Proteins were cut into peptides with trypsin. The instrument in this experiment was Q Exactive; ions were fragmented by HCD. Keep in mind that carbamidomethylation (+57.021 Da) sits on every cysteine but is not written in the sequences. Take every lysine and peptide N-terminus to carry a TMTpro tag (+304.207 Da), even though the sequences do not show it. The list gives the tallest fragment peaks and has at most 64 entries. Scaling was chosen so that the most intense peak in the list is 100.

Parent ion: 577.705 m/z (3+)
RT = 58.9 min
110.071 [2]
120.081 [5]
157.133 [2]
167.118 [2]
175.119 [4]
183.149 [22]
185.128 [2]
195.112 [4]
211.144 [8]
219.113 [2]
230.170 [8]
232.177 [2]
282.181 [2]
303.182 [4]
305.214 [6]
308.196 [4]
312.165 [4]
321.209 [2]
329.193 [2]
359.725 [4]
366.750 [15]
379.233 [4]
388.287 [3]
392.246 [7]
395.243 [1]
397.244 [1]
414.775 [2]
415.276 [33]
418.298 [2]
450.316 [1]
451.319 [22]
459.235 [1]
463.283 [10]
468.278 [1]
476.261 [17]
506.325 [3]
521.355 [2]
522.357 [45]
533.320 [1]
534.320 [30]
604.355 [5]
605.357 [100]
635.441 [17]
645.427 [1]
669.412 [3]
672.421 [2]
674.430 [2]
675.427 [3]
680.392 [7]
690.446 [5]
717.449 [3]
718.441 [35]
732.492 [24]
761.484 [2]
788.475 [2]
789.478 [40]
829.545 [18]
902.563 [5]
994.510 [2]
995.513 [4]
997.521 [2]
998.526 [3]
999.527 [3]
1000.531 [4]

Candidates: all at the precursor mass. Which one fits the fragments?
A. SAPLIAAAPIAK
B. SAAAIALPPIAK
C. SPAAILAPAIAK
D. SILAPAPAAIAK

B, which is SAAAIALPPIAK. b and y ion matches: 7 for A, 14 for B, 4 for C and 4 for D.

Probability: 99%
Peak assignments:
- 451.319: y1
- 522.357: y2
- 635.441: y3
- 732.492: y4
- 366.750: y4++
- 829.545: y5
- 415.276: y5++
- 392.246: b1
- 463.283: b2
- 534.320: b3
- 605.357: b4
- 718.441: b5
- 789.478: b6
- 902.563: b7
- 506.325: a3
- 690.446: a5
- 761.484: a6
- 157.133: internal AI-CO
- 167.118: internal PP-CO
- 183.149: internal LP-CO
- 185.128: internal AI
- 195.112: internal PP
- 211.144: internal LP
- 282.181: internal ALP
- 308.196: internal LPP
- 379.233: internal ALPP
- 305.214: cleaved tag